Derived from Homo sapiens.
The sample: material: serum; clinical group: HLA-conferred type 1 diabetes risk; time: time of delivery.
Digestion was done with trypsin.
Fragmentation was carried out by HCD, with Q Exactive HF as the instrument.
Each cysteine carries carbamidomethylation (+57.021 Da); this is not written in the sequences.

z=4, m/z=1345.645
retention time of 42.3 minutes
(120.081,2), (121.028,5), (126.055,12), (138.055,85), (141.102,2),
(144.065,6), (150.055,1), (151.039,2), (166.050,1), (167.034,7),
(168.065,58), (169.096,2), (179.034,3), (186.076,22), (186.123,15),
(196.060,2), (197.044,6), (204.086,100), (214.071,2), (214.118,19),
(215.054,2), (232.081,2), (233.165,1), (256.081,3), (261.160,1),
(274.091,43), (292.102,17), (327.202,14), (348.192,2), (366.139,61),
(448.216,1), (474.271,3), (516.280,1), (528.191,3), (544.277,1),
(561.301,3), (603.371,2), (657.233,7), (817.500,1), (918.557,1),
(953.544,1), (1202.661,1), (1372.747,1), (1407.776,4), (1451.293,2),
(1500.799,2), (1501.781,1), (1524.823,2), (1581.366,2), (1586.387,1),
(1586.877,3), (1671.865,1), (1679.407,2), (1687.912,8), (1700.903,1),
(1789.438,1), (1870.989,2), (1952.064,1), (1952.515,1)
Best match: NVIFSPLSISTALAFLSLGAHNTTLTEILK carrying about 2206 Da of N-glycan of unsettled composition, taking the precursor as the M+2 isotope peak (confidence 0.90)
Peak annotations:
(120.081,2) F immonium, (121.028,5) ?, (126.055,12) ?, (138.055,85) HexNAc fragment oxonium, (141.102,2) ?,
(144.065,6) HexNAc fragment oxonium, (150.055,1) ?, (151.039,2) ?, (166.050,1) ?, (167.034,7) ?,
(168.065,58) HexNAc-2H2O oxonium, (169.096,2) ?, (179.034,3) ?, (186.076,22) HexNAc-H2O oxonium, (186.123,15) a2,
(196.060,2) ?, (197.044,6) ?, (204.086,100) HexNAc oxonium, (214.071,2) ?, (214.118,19) b2,
(215.054,2) ?, (232.081,2) ?, (233.165,1) internal-IF-CO, (256.081,3) ?, (261.160,1) internal-IF,
(274.091,43) NeuAc-H2O oxonium, (292.102,17) NeuAc oxonium, (327.202,14) b3, (348.192,2) internal-IFS, (366.139,61) HexHexNAc oxonium,
(448.216,1) ?, (474.271,3) b4, (516.280,1) ?, (528.191,3) Hex2HexNAc oxonium, (544.277,1) b5-NH3,
(561.301,3) b5, (603.371,2) y5, (657.233,7) HexHexNAcNeuAc oxonium, (817.500,1) y7, (918.557,1) y8,
(953.544,1) b9-H2O, (1202.661,1) ?, (1372.747,1) ?, (1407.776,4) ?, (1451.293,2) ?,
(1500.799,2) ?, (1501.781,1) ?, (1524.823,2) ?, (1581.366,2) ?, (1586.387,1) Y0^2,
(1586.877,3) Y0^2+i, (1671.865,1) ?, (1679.407,2) ?, (1687.912,8) Y1^2, (1700.903,1) ?,
(1789.438,1) ?, (1870.989,2) ?, (1952.064,1) ?, (1952.515,1) ?